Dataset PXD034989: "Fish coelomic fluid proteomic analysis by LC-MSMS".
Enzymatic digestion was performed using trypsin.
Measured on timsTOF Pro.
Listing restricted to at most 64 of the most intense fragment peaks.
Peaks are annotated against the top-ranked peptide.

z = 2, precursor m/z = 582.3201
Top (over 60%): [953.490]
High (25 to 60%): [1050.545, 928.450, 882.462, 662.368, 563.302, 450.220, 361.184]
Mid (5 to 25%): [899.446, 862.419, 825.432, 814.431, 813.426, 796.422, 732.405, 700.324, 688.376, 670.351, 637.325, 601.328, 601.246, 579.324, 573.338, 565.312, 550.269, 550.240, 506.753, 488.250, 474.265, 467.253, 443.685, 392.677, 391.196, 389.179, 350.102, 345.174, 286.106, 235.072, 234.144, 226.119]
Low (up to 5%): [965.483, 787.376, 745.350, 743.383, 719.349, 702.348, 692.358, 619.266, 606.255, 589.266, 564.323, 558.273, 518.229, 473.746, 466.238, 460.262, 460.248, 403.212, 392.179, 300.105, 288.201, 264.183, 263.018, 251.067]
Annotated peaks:
y2 +SK 234.14
y4 +SE 450.22
y5 +I 563.30
y6 +V 662.37
y7 +Y 825.43
y8 +G 882.46
y9 +A 953.49
y10 +P 1050.55
b6 601.33
y3-H2O 345.17
a6 573.34
int. PAG 226.12
int. PAGY 389.18
int. AGYV 391.20
int. PAGYV 488.25
Best match: LPAGYVISESK
Estimated confidence: 99%
Modified residues: none; Calculated mass: 1162.6234 Da; Precursor mass error: +1.9 ppm; Backbone bonds with an ion: 8 of 10; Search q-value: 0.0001; Precursor neutral mass: 1162.626 Da
Looks chimeric with: SM[Oxidation]DSFLYQR/2 at m/z 581.76, with b2 235.07, b3 350.10, y3 466.24, y4 579.32, y6 813.43, y7 928.45